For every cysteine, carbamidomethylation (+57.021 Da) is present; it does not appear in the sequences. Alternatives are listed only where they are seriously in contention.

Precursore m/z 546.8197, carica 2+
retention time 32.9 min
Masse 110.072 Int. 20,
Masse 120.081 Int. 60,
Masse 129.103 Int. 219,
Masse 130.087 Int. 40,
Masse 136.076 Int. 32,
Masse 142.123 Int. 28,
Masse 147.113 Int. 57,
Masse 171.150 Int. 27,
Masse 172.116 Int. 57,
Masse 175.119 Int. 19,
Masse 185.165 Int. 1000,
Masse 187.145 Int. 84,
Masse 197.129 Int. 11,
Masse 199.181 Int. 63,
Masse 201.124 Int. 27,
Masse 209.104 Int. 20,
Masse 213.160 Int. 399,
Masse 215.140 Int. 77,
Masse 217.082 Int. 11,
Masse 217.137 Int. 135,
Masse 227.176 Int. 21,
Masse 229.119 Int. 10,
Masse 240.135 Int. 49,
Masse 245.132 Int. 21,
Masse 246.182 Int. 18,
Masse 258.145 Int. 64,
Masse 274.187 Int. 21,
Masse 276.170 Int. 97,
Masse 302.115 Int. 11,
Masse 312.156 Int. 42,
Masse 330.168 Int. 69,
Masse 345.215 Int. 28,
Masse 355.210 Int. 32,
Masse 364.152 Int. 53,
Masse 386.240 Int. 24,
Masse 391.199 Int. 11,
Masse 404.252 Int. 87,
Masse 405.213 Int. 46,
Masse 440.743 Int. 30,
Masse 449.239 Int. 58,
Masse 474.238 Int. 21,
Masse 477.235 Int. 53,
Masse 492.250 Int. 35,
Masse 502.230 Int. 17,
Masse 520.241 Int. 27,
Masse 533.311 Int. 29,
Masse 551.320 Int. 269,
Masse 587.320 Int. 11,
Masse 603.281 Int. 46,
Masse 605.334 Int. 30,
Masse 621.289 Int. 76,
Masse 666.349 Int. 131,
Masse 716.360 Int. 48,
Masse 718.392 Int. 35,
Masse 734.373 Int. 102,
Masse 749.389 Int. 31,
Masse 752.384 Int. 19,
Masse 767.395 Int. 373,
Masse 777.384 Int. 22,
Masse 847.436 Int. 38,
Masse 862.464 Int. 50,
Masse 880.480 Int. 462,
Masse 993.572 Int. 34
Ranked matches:
#1 VIITDFKEK (high, 99%)
Elemental formula: C51H85N11O15 | Theoretical neutral mass: 1091.6227 Da | Precursor mass error: +2.0 ppm
Fragment ions: 185.165 [a2], 880.480 [y7], 213.160 [b2], 767.395 [y6], 551.320 [y4], 129.103 [y1-18], 666.349 [y5], 276.170 [int FK], 404.252 [y3], 187.145 [int IT-28], 215.140 [int IT], 330.168 [int ITD], 258.145 [y2-18], 199.181 [int II-28], 120.081 [imm. F], 147.113 [y1], 477.235 [int ITDF], 364.152 [int TDF], 862.464 [y7-18], 405.213 [int FKE], 312.156 [int ITD-18], 130.087 [y1-17], 492.250 [int TDFK], 993.572 [y8], 749.389 [y6-18], 440.743 [y7^2], 533.311 [y4-18], 520.241 [int DFKE], 386.240 [y3-18], 227.176 [int II], 217.082 [int TD], 391.199 [int DFK], 197.129 [int IT-18]

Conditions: Sample from Homo sapiens. Note that fragmentation was by HCD.